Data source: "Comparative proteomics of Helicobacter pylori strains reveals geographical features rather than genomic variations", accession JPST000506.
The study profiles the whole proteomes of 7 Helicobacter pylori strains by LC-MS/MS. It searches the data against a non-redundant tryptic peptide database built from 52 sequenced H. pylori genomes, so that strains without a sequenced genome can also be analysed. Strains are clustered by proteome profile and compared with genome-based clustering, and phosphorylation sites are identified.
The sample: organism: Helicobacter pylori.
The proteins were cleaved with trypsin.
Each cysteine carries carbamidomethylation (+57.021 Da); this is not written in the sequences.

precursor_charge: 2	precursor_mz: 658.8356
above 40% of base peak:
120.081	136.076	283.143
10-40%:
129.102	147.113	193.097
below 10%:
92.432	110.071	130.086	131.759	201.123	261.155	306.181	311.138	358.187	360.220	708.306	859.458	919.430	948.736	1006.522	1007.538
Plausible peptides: {"YFFNTQGVVNK": "firm"}
Mods: none
Molecular formula: C62H89N15O17
Theoretical neutral mass: 1315.6561 Da
Mass error: +0.4 ppm
Bonds covered: 5 of 10
Neutral mass: 1315.657 Da
Residues the ladder does not order: Y1-F2, N4-V8
Peak annotations:
m/z 136.076: Imm-Y
m/z 120.081: Imm-F
m/z 283.143: a2
m/z 129.102: y1-H2O
m/z 147.113: y1
m/z 261.155: y2
m/z 859.458: y8
m/z 360.220: y3
m/z 311.138: b2
m/z 1006.522: y9
m/z 130.086: y1-NH3